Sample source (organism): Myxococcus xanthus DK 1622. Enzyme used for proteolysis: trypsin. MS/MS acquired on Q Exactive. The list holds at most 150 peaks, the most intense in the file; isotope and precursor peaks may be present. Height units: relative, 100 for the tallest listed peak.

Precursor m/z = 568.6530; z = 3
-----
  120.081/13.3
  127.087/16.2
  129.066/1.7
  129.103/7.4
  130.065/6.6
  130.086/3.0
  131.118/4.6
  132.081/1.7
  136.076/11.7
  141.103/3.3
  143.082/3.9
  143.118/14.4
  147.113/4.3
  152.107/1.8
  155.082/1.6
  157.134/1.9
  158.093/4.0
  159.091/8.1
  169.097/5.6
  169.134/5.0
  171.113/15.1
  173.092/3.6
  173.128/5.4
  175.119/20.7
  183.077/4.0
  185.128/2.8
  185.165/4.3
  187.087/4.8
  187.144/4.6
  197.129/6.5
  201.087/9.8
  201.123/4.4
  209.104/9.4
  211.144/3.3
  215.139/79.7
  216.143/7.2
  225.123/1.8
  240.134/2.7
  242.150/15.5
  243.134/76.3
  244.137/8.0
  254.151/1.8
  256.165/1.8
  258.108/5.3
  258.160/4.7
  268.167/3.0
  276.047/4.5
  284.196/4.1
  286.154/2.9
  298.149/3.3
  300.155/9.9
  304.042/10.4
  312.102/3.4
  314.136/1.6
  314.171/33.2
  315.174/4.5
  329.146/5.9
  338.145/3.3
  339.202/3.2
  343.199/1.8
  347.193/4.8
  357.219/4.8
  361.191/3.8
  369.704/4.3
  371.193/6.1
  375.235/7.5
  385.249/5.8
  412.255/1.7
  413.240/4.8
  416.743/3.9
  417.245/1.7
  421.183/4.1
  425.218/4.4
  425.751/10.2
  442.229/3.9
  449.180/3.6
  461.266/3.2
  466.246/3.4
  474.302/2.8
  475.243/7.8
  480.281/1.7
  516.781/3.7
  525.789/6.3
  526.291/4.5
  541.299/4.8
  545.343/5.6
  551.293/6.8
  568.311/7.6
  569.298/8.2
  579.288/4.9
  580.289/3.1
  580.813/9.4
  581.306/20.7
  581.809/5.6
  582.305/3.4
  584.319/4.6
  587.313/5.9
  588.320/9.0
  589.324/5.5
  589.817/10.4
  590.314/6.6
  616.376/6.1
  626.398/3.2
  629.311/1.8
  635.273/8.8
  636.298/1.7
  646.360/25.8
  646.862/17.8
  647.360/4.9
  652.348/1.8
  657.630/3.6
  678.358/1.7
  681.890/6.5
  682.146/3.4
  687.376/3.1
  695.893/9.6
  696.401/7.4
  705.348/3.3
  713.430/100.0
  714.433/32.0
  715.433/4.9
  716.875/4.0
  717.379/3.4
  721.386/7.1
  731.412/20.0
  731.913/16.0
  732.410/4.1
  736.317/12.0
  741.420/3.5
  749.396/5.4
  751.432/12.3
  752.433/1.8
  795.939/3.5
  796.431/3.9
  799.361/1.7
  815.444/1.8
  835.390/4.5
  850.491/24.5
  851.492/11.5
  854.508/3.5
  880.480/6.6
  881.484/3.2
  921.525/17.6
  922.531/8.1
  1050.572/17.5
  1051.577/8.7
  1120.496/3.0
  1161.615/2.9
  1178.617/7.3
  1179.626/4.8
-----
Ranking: {"LEAVLQEAHPAAVVTR": "99%"}
Formula: C75H126N22O23; Calculated mass: 1702.9366 Da; Error: +0.3 ppm; Explained intensity: 69%; Source protein: Non-ribosomal peptide synthase (MXAN_4414, Q1D438); Protein's organism: Myxococcus xanthus
Peak annotations: 141.103 [internal-PA-CO]; 143.082 [internal-AA]; 143.118 [internal-AV-CO]; 158.093 [y1-NH3]; 169.097 [internal-PA]; 171.113 [internal-AV]; 173.092 [internal-EA-CO]; 173.128 [internal-VT-CO]; 175.119 [y1]; 183.077 [internal-EA-H2O]; 201.087 [internal-EA]; 201.123 [internal-VT]; 209.104 [internal-AH]; 215.139 [a2]; 216.143 [a2 13C]; 225.123 [b2-H2O]; 240.134 [internal-PAA]; 242.150 [internal-LQ]; 243.134 [b2]; 244.137 [b2 13C]; 258.108 [internal-QE]; 284.196 [internal-AVL]; 300.155 [internal-EAV]; 314.171 [b3]; 315.174 [b3 13C]; 329.146 [internal-QEA]; 338.145 [internal-EAH]; 339.202 [internal-PAAV]; 357.219 [y7++]; 371.193 [internal-LQE]; 375.235 [y3]; 412.255 [internal-AVLQ]; 413.240 [b4]; 416.743 [y8-H2O++]; 417.245 [y8-H2O++ 13C]; 425.751 [y8++]; 442.229 [internal-LQEA]; 461.266 [y9++]; 474.302 [y4]; 516.781 [y10-H2O++]; 525.789 [y10++]; 526.291 [y10++ 13C]; 545.343 [y5]; 580.813 [y11-H2O++]; 581.306 [y11-NH3++]; 581.809 [y11-NH3++ 13C]; 582.305 [y11-NH3++ 13C2]; 589.817 [y11++]; 590.314 [y11++ 13C]; 616.376 [y6]; 646.360 [y12++]; 646.862 [y12++ 13C]; 647.360 [y12++ 13C2]; 687.376 [y13-NH3++]; 695.893 [y13++]; 713.430 [y7]; 714.433 [y7 13C]; 715.433 [y7 13C2]; 731.412 [y14++]; 731.913 [y14++ 13C]; 732.410 [y14++ 13C2]; 795.939 [y15++]; 850.491 [y8]; 851.492 [y8 13C]; 921.525 [y9]; 922.531 [y9 13C]; 1050.572 [y10]; 1051.577 [y10 13C]; 1178.617 [y11]; 1179.626 [y11 13C]